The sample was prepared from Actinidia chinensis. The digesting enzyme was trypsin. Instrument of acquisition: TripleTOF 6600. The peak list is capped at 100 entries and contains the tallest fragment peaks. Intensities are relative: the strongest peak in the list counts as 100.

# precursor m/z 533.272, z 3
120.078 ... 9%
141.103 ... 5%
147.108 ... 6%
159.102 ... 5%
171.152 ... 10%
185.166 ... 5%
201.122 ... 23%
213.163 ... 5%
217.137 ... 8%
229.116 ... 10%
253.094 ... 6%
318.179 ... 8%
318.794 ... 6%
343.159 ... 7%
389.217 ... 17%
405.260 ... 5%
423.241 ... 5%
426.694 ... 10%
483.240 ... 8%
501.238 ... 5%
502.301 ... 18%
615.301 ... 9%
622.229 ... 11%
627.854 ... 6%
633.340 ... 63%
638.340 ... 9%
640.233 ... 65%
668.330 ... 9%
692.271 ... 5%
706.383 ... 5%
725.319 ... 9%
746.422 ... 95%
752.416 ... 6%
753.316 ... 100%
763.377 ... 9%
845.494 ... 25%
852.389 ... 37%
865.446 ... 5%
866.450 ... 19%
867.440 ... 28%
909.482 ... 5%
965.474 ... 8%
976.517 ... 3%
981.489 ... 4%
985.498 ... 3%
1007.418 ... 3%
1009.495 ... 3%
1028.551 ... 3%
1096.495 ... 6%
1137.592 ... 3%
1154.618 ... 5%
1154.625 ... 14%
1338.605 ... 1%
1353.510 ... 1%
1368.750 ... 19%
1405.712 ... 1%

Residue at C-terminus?
The residue is lysine (K).

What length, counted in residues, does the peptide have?
The peptide has 15 residues.

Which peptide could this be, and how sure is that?
DHADSNIVIMLAGNK
P(correct): 0.99

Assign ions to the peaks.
{"253.094": "b2", "318.179": "y3", "389.217": "y4", "426.694": "b8++", "483.240": "b9++", "502.301": "y5", "622.229": "b6-H2O", "633.340": "y6", "640.233": "b6", "725.319": "a7", "746.422": "y7", "753.316": "b7", "845.494": "y8", "852.389": "b8", "965.474": "b9", "1096.495": "b10"}

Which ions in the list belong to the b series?
b2, b6, b7, b8, b9 and b10.

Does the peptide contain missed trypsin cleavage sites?
None present.

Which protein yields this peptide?
Ras-related protein like (CEY00_Acc27759, A0A2R6PLD8), residues 112 to 126.

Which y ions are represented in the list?
y3, y4, y5, y6, y7 and y8.